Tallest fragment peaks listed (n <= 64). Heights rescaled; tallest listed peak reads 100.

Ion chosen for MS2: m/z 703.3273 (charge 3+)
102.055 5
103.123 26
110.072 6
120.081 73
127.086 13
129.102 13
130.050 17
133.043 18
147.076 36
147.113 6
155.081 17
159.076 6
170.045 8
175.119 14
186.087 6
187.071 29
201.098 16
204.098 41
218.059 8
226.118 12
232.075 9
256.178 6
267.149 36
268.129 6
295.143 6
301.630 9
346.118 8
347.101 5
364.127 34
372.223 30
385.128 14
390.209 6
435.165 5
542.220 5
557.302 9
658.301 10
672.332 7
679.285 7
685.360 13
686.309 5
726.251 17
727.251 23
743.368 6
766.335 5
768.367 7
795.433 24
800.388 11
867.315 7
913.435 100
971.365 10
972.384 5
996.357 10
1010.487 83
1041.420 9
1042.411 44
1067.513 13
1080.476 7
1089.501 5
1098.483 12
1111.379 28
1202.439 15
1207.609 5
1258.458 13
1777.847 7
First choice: GESGPP(ox)GPAGFAGPP(ox)GADGQPGAK, probability 65%
Precursor neutral mass: 2106.960 Da
Identified fragments: 102.06: imm E, 120.08: imm F, 129.10: y1-H2O, 147.11: y1, 159.08: a2, 187.07: b2, 226.12: internal GPA, 268.13: internal GPP(ox), 372.22: y4, 542.22: internal P(ox)GADGQ, 557.30: y6, 672.33: y7, 743.37: y8, 766.34: b9, 800.39: y9, 913.44: y10, 1010.49: y11, 1067.51: y12, 1080.48: b13-H2O, 1098.48: b13, 1777.85: y20

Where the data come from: Taxonomy: Xenopus laevis. Sample details: material: calvaria bone (frontoparietal); time: stage NF60 (metamorphic tadpole). The sample was digested using trypsin. Instrument used: Q Exactive HF-X. Charge deconvolution was applied to those fragments whose charge was readable.